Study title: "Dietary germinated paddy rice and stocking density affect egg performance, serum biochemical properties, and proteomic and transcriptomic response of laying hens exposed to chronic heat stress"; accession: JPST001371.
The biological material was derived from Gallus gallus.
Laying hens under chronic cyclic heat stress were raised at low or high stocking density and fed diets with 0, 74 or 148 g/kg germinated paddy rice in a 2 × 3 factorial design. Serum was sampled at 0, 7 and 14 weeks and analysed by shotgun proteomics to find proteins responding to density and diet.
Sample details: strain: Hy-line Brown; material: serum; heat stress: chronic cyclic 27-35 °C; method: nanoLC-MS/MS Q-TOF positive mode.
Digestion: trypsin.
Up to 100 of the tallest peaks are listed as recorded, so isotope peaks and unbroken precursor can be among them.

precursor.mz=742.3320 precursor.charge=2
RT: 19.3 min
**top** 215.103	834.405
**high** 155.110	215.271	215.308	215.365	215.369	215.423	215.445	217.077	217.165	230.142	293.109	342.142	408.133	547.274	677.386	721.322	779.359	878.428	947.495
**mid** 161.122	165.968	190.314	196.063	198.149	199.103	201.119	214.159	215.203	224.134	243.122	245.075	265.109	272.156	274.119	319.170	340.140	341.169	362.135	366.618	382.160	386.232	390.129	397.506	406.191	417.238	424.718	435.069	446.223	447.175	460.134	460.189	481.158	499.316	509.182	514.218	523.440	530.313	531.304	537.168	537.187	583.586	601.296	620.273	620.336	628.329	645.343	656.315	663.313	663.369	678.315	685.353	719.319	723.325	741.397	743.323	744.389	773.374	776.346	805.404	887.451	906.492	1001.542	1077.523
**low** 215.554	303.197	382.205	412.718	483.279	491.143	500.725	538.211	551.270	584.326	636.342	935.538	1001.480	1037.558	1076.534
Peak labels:
ion	m/z
y3 +GSR	319.170
y5 +LD	547.274
y6 +C[Propionamide]	721.322
y7 +L	834.405
y8 +L	947.495
y9 +E	1076.534
b2 +DE	245.075
b3 +Y	408.133
b4 +E	537.187
b3-H2O	390.129
a2	217.077
a4	509.182
Likeliest peptide: DEYELLC[Propionamide]LDGSR 75%
Observed mass: 1482.649 Da